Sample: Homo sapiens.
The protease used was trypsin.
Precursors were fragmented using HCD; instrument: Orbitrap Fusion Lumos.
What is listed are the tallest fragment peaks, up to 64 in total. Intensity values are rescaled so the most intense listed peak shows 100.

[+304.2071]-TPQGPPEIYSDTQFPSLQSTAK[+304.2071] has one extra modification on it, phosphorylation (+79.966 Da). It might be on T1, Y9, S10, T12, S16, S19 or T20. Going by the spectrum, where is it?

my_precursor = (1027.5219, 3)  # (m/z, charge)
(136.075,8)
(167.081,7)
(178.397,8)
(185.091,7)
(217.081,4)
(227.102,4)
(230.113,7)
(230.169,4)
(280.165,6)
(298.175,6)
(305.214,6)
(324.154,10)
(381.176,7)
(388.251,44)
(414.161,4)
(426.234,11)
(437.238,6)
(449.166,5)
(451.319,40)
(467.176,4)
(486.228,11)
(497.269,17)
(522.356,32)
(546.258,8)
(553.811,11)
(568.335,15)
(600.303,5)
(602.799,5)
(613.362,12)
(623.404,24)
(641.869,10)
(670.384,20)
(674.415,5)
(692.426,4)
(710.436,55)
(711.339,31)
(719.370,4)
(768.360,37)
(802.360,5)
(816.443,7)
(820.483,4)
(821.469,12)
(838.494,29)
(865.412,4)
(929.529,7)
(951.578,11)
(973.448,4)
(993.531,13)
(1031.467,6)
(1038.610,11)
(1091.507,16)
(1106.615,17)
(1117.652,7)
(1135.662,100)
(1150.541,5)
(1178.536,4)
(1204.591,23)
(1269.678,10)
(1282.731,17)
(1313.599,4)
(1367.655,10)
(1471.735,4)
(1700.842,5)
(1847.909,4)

Assigned site T1: [+304.2071]-T[+79.9663]PQGPPEIYSDTQFPSLQSTAK[+304.2071]. It is T1, and not Y9, that fits b3 at 711.339, b4 at 768.360 and b8 at 1204.591. What is seen for b3 at 711.339, b4 at 768.360 and b8 at 1204.591 fits T1 and does not fit S10. The modification must be on T1, not on T12, to fit b3 at 711.339, b4 at 768.360 and b8 at 1204.591.

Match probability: 0.99
Peak assignments: y8 (1135.662), y4 (710.436), y1 (451.319), b4 (768.360), y2 (522.356), b3 (711.339), y5 (838.494), y3 (623.404), b8 (1204.591), b4-H3PO4 (670.384), b8-H3PO4 (1106.615), y9 (1282.731), b7 (1091.507), y8++ (568.335), b7-H3PO4 (993.531), b3-H3PO4 (613.362), y5-NH3 (821.469), int. PSLQ (426.234), b1 (486.228), y6 (951.578), y7 (1038.610), b9 (1367.655), y9++ (641.869), int. PPE (324.154), b9-H3PO4 (1269.678), Y immonium (136.075), int. GPPE (381.176), int. PS (185.091), int. TQ (230.113), y8-H2O (1117.652), int. PS-H2O (167.081), int. PSL (298.175), int. PSL-H2O (280.165), int. PPEI (437.238), cleaved tag (305.214), b13-H3PO4 (1700.842), int. PPEIY (600.303), b5 (865.412), y5-H2O (820.483), int. YSDT (467.176), b11-H3PO4 (1471.735), y4-H2O (692.426), int. PE (227.102), b14-H3PO4 (1847.909), int. DT (217.081)